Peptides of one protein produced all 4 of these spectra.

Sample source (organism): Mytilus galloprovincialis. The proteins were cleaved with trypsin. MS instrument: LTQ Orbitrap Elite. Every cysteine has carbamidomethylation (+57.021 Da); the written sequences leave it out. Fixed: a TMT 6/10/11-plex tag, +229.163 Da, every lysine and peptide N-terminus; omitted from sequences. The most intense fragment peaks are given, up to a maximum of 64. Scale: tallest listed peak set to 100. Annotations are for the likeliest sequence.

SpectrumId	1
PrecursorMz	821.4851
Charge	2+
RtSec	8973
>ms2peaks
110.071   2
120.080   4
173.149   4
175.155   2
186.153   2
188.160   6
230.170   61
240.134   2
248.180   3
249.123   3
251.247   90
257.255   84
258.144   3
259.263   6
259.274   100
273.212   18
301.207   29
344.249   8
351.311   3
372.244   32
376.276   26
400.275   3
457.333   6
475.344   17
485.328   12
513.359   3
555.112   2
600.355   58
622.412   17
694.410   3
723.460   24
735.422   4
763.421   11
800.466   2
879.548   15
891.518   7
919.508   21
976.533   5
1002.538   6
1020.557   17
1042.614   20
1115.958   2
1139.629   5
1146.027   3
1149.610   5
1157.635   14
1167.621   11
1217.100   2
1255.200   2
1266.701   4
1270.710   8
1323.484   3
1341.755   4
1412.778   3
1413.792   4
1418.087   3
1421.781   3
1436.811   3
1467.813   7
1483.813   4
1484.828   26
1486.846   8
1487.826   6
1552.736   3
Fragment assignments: 120.080 imm F, 230.170 cleaved tag, 240.134 GVT-H2O internal, 249.123 TF internal, 258.144 GVT internal, 273.212 a1, 301.207 b1, 344.249 a2, 372.244 b2, 376.276 y1, 457.333 a3, 475.344 y2, 485.328 b3, 600.355 b4, 622.412 y3, 723.460 y4, 735.422 a5, 763.421 b5, 879.548 y6, 891.518 a7, 919.508 b7, 1002.538 b8-H2O, 1020.557 b8, 1042.614 y7, 1139.629 y8-H2O, 1149.610 b9-H2O, 1157.635 y8, 1167.621 b9, 1266.701 b10, 1341.755 y10
Best match: AAIDYGVTFVK
Conf.: 99%

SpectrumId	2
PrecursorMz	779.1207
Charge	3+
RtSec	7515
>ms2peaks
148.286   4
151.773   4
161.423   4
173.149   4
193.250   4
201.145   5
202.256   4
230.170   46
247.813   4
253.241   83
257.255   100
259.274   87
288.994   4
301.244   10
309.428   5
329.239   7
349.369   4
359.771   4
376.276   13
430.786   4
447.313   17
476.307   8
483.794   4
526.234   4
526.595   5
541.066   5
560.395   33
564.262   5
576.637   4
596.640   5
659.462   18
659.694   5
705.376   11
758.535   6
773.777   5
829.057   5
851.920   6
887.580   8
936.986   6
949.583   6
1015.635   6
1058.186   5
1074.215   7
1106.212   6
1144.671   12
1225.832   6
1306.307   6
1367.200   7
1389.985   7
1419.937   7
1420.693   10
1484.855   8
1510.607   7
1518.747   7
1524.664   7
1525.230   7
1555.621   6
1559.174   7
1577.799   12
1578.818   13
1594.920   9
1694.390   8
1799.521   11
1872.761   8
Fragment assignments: 230.170 cleaved tag, 301.244 a1, 329.239 b1, 376.276 y1, 447.313 y2, 476.307 b2, 560.395 y3, 659.462 y4, 705.376 b4, 758.535 y5, 887.580 y6, 1015.635 y7, 1144.671 y8
Best match: VFNDKEEQEVVIAK
Conf.: 99%

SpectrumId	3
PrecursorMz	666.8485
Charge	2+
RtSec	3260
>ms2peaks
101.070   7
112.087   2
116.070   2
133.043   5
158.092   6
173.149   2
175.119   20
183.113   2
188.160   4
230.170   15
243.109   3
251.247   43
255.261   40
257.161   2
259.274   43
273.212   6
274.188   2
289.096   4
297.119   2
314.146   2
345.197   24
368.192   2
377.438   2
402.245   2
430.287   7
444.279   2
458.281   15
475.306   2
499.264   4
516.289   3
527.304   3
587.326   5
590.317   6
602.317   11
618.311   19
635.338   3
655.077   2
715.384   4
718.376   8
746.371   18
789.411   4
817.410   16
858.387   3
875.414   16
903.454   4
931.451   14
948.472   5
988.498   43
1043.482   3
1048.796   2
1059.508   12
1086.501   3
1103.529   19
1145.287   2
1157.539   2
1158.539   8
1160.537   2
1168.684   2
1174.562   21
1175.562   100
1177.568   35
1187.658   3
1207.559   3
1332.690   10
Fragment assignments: 101.070 imm Q, 112.087 imm R-NH3, 133.043 imm C(cam), 158.092 y1-NH3, 175.119 y1, 230.170 cleaved tag, 257.161 y2-NH3, 274.188 y2, 314.146 QAN internal, 345.197 b1, 402.245 y3, 430.287 a2, 458.281 b2, 499.264 y4-NH3, 516.289 y4, 587.326 y5, 590.317 a3, 618.311 b3, 715.384 y6, 718.376 a4, 746.371 b4, 789.411 a5, 817.410 b5, 858.387 y7-NH3, 875.414 y7, 903.454 a6, 931.451 b6, 988.498 y8, 1059.508 b7, 1332.690 precursor
Best match: DICQANQVR
Conf.: 99%

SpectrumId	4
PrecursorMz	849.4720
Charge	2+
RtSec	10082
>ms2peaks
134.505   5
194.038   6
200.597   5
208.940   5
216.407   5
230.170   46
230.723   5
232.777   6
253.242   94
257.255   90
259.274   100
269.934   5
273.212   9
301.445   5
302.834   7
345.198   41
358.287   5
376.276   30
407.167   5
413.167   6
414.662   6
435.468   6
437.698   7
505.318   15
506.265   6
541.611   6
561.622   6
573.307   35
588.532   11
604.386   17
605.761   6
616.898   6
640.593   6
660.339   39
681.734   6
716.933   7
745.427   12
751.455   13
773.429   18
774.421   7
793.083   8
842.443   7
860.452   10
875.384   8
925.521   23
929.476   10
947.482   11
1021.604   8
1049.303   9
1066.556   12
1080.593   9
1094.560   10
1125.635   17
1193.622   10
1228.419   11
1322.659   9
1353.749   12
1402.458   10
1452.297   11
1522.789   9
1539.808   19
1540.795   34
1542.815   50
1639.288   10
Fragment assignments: 230.170 cleaved tag, 345.198 b1, 376.276 y1, 505.318 y2, 573.307 b3, 604.386 y3, 660.339 b4, 745.427 a5, 751.455 y4, 773.429 b5, 842.443 b6-H2O, 860.452 b6, 925.521 y6, 929.476 b7-H2O, 947.482 b7, 1066.556 a8, 1094.560 b8, 1125.635 y8, 1193.622 b9, 1322.659 b10, 1353.749 y10
Best match: DLDSLSSFVEK
Conf.: 99%

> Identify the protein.
Thioredoxin domain-containing protein 5 (MGAL_10B041593, A0A8B6BT38).

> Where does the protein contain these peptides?
VFNDKEEQEVVIAK (69-82), AAIDYGVTFVK (291-301), DICQANQVR (466-474), DLDSLSSFVEK (496-506).

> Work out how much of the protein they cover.
45 of 517 residues, which is 9%.